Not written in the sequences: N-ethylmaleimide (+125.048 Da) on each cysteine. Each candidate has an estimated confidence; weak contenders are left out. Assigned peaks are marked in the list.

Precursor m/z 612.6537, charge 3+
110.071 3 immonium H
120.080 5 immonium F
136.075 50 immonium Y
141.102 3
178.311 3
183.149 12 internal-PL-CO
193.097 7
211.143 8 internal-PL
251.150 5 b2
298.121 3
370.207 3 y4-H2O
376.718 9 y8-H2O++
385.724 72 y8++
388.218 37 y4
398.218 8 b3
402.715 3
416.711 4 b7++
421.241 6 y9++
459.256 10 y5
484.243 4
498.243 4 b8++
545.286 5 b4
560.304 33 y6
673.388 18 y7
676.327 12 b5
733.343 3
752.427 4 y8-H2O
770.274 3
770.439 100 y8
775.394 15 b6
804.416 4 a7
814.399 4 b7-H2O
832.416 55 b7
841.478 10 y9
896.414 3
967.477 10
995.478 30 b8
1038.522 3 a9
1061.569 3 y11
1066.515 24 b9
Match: LHFFMVGYAPLTAPGSK
Match confidence: high
Modifications: none | Elemental formula: C88H130N20O21S | Mass error: -2.6 ppm | Matched intensity: 93% | Bond coverage: 12 of 16 | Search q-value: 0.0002 | Residues whose order the peaks leave open: L1-H2, P14-K17

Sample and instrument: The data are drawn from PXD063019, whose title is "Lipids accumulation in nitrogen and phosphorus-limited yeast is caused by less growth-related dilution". Species in the dataset: Yarrowia lipolytica and Rhodotorula toruloides. Conditions of this sample: strain: IFO0880; material: cells; method: label-free data-dependent acquisition, Orbitrap Fusion Lumos. Protease for the digest: trypsin. Dissociation method: HCD.